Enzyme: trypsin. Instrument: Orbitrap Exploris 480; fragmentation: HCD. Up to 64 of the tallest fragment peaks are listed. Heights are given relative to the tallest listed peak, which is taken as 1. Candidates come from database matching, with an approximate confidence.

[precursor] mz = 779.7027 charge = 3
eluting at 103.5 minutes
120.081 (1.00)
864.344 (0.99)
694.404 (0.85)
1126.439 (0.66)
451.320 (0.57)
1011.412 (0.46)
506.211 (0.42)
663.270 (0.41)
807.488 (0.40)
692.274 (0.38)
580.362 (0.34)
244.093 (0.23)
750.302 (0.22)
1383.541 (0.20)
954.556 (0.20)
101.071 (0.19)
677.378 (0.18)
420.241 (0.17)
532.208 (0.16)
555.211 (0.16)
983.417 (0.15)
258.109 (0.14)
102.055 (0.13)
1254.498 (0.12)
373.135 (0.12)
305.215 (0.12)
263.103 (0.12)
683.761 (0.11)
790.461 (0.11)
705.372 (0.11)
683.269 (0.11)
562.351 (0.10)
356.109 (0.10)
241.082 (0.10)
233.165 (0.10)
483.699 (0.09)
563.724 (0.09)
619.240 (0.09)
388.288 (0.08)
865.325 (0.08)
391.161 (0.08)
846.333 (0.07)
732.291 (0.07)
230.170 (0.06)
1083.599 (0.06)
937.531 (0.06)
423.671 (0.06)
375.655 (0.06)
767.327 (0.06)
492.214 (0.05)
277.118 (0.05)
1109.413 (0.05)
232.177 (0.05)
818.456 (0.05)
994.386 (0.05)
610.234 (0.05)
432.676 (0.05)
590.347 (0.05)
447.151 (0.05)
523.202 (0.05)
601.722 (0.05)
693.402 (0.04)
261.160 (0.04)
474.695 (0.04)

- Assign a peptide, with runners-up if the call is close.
  1. [+304.2071]-DY[+79.9663]SNFDQEFLNEK[+304.2071], very strong

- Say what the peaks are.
  101.071 → imm Q
102.055 → imm E
120.081 → imm F
233.165 → int FL-28
244.093 → int DQ
258.109 → int QE
261.160 → int FL
263.103 → int FD
277.118 → int EF
305.215 → whole tag
373.135 → int DQE
391.161 → int FDQ
420.241 → b1
451.320 → y1
562.351 → y2-18
580.362 → y2
663.270 → b2
677.378 → y3-17
694.404 → y3
732.291 → b3-18
750.302 → b3
790.461 → y4-17
807.488 → y4
846.333 → b4-18
864.344 → b4
937.531 → y5-17
954.556 → y5
983.417 → a5
994.386 → b5-17
1011.412 → b5
1083.599 → y6
1109.413 → b6-17
1126.439 → b6
1254.498 → b7
1383.541 → b8

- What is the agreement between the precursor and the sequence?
  Calculated m/z: 779.7026; error: +0.2 ppm.